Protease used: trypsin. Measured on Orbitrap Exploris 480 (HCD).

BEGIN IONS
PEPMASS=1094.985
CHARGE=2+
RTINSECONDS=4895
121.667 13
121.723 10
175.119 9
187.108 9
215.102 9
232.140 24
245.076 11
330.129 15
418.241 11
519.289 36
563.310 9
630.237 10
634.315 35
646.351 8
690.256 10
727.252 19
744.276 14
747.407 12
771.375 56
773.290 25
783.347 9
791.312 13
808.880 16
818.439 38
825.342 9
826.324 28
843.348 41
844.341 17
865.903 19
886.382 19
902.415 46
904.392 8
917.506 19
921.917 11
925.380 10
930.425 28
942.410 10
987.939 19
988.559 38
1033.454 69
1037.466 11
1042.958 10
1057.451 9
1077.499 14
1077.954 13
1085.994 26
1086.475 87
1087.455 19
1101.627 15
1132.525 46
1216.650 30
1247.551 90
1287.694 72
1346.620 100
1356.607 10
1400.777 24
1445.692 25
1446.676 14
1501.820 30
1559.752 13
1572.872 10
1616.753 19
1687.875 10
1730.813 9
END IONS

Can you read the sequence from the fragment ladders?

The precursor is at m/z 1094.985, its charge is 2+, and its neutral mass is 2187.955 Da.

y ladder as read from the C-terminus, with water plus a proton (19.018) as the base:
y1 175.119: +156.101 = R
y2 232.140: +57.021 = G
y4 418.241: +186.101 = a mass that would fit S + V
y5 519.289: +101.048 = T
y6 634.315: +115.026 = D
y7 771.375: +137.060 = H
y8 902.415: +131.040 = M
y9 1033.454: +131.039 = M
y10 1132.525: +99.071 = V
y11 1247.551: +115.026 = D
y12 1346.620: +99.069 = V
y13 1445.692: +99.072 = V
y15 1616.753: +171.061 = a mass that would fit G + N
Whole peptide (MH+) minus the last y ion: 572.21 = residues not identified by this step

b ladder as read from the N-terminus, with a proton (1.007) as the base:
b2 215.102: +214.095 = a mass that would fit D + V
b3 330.129: +115.027 = D
b ion 630.237: +300.108 = a mass that would fit H + Y, or N + W
b ion 744.276: +114.039 = N
b ion 843.348: +99.072 = V
b ion 942.410: +99.062 = V
b ion 1057.451: +115.041 = D

Between the cleavages of b 330.129 and y 1616.753, by the precursor mass: 243.09 = a mass that would fit D + Q, or E + N, or G + W
Between the cleavages of b 630.237 and y 1616.753, by the precursor mass: 57.02 = G

Together the steps give <gap 214.095>D<gap 243.09>GNVVDVMMHDT<gap 186.101>GR, with each open stretch written as its mass.

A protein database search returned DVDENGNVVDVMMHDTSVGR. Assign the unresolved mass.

DV weighs 214.095, for the gap of 214.095.
EN weighs 243.086, for the gap of 243.09.
SV weighs 186.100, for the gap of 186.101.
The peptide's calculated mass is 2187.952 Da.

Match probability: 99%
Marked peaks: y(1) at 175.119, a(2) at 187.108, b(2) at 215.102, y(2) at 232.140, int. DE at 245.076, b(3) at 330.129, y(4) at 418.241, y(5) at 519.289, b(6) at 630.237, y(6) at 634.315, b(7)-NH3 at 727.252, b(7) at 744.276, y(7) at 771.375, y(15)++ at 808.880, b(8)-H2O at 825.342, b(8)-NH3 at 826.324, b(8) at 843.348, y(16)++ at 865.903, y(8) at 902.415, y(17)-NH3++ at 921.917, y(17)++ at 930.425, b(9) at 942.410, y(18)++ at 987.939, y(9) at 1033.454, y(19)++ at 1037.466, b(10) at 1057.451, precursor-NH3++ at 1086.475, y(10) at 1132.525, y(11) at 1247.551, y(12) at 1346.620, y(13) at 1445.692, y(15) at 1616.753